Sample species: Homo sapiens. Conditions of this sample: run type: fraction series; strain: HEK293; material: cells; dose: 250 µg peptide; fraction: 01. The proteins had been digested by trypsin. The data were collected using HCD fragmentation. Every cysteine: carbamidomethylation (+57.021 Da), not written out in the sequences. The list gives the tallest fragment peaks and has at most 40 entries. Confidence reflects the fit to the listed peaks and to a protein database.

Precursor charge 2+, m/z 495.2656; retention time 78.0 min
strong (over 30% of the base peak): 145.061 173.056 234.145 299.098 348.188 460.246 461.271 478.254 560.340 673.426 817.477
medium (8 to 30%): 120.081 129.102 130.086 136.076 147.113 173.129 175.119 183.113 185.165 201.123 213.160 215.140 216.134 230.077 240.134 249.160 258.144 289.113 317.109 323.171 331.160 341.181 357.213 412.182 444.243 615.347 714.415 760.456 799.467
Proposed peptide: (carb)-EGSLVINSK, confident
Chemical formula: C41H72N12O16
Cleavages seen: 8 of 8
Precursor neutral mass: 988.517 Da
Residues whose order the peaks leave open: none
Peaks accounted for: 461.27 (y4) | 560.34 (y5) | 173.06 (b1) | 348.19 (y3) | 817.48 (y8) | 145.06 (a1) | 299.10 (b3-H2O) | 673.43 (y6) | 234.15 (y2) | 129.10 (y1-H2O) | 230.08 (b2) | 201.12 (internal SL) | 412.18 (b4-H2O) | 147.11 (y1) | 185.17 (internal LV-CO) | 357.21 (internal GSLV) | 317.11 (b3) | 331.16 (y3-NH3) | 183.11 (internal SL-H2O) | 258.14 (internal GSL) | 130.09 (y1-NH3) | 240.13 (internal GSL-H2O) | 173.13 (internal SL-CO) | 444.24 (y4-NH3) | 213.16 (internal LV) | 289.11 (a3) | 799.47 (y8-H2O) | 760.46 (y7) | 216.13 (y2-H2O)